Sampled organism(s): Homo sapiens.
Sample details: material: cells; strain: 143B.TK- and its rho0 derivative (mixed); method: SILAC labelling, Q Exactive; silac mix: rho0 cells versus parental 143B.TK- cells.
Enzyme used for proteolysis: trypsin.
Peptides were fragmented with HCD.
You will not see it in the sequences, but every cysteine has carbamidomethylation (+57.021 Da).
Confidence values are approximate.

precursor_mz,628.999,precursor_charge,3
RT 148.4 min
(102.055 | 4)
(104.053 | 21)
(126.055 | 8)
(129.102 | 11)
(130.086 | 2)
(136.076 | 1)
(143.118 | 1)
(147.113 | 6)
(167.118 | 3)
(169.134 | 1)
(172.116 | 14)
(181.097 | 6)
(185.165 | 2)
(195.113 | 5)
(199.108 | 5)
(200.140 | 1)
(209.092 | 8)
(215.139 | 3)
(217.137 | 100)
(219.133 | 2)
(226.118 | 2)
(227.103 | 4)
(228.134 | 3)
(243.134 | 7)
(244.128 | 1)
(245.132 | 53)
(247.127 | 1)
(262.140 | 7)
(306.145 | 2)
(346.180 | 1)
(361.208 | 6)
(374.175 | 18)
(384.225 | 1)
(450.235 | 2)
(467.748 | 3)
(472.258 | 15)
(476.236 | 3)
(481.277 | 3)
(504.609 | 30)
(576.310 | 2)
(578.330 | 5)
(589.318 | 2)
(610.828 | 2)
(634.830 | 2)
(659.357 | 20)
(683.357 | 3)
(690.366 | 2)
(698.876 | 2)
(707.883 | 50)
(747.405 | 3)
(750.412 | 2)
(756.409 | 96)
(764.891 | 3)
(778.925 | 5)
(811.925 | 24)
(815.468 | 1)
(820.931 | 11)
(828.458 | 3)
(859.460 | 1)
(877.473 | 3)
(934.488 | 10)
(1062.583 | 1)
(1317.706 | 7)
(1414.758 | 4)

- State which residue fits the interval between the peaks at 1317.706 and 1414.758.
  The gap amounts to 97.052; the matching residue is proline (P) at residue mass 97.053.

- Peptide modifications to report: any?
  Nope.

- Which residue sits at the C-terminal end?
  That is lysine (K).

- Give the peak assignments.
  147.113 y1 +K; 262.140 y2 +D; 361.208 y3 +V; 476.236 y4 +D; 589.318 y5 +I; 690.366 y6 +T; 934.488 y8 +PF; 467.748 y8(2+); 1062.583 y9 +K; 610.828 y11(2+) +SA; 1317.706 y12 +P; 659.357 y12(2+); 1414.758 y13 +P; 707.883 y13(2+); 756.409 y14(2+) +P; 504.609 y14(3+); 820.931 y15(2+) +E; 877.473 y16(2+) +L; 245.132 b2 +ML; 374.175 b3 +E; 129.102 y1-H2O; 130.086 y1-NH3; 244.128 y2-H2O; 698.876 y13-H2O(2+); 747.405 y14-H2O(2+); 811.925 y15-H2O(2+); 217.137 a2; 346.180 a3; 167.118 PP-CO internal; 195.113 PP internal; 199.108 EP-CO internal; 200.140 AK internal; 209.092 EP-H2O internal; 215.139 TI internal; 227.103 EP internal; 243.134 LE internal; 384.225 PSAK internal; 450.235 PPPSA internal; 481.277 PPSAK internal; 578.330 PPPSAK internal; 102.055 Imm-E; 104.053 Imm-M

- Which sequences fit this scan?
  * MLEPPPSAKPFTIDVDK [99%]